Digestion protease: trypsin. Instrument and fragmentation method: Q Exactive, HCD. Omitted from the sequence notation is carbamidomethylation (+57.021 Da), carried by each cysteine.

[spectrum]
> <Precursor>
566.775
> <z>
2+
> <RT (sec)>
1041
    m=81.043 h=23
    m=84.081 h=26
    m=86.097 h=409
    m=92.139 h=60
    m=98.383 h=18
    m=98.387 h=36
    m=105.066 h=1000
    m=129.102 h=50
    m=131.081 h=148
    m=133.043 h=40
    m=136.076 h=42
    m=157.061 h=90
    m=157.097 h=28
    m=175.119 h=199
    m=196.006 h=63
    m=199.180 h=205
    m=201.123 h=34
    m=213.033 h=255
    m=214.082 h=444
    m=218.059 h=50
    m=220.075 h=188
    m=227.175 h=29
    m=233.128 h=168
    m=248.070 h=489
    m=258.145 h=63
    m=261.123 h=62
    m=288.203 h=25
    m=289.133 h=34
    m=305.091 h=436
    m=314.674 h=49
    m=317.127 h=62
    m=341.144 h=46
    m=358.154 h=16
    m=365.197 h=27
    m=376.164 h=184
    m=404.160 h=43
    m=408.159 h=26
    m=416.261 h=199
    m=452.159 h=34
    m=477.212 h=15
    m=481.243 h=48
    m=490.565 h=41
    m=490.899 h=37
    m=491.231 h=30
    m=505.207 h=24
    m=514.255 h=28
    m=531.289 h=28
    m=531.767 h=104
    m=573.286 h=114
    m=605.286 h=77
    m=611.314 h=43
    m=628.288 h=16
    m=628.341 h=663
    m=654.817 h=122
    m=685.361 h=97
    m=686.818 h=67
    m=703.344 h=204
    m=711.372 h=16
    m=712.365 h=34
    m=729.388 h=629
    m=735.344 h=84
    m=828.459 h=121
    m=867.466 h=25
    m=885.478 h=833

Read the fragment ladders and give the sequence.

Taking the precursor at m/z 566.775 with its charge of 2+, we get a neutral mass of 1131.535 Da.

y series read C-terminus first; origin at water plus a proton (19.018):
y1 175.119: +156.101 = R
y2 288.203: +113.084 = L/I
y3 416.261: +128.058 = Q
y4 531.289: +115.028 = D
y5 628.341: +97.052 = P
y6 729.388: +101.047 = T
y7 828.459: +99.071 = V
y8 885.478: +57.019 = G
How far from the last y ion to MH+? 247.06 = maybe C(+57.02) + S; order not shown

b ladder, starting at 1.007 for a proton, read from the N-terminus:
b2 248.070: +247.063 = maybe C(+57.02) + S; order not shown
b3 305.091: +57.021 = G
b4 404.160: +99.069 = V
b5 505.207: +101.047 = T

The steps fix {247.063}GVTPDQLR, where a mass stands for residues that they leave open. Any L could be I.

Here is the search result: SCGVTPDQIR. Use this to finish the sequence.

SC[+57.0215] weighs 247.063, for the gap of 247.063.
The whole peptide comes to 1131.534 Da, against 1131.535 measured.

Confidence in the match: 99%
What each peak is:
86.097  immonium L/I
129.102  internal GV-CO
133.043  immonium C(cam)
157.097  internal GV
175.119  y1
201.123  internal VT
218.059  internal CG
220.075  a2
248.070  b2
258.145  internal GVT
288.203  y2
305.091  b3
314.674  y5^2
317.127  internal CGV
341.144  internal PDQ
365.197  y6^2
376.164  a4
404.160  b4
416.261  y3
477.212  a5
505.207  b5
531.289  y4
611.314  y5-NH3
628.341  y5
711.372  y6-H2O
712.365  y6-NH3
729.388  y6
828.459  y7
867.466  y8-H2O
885.478  y8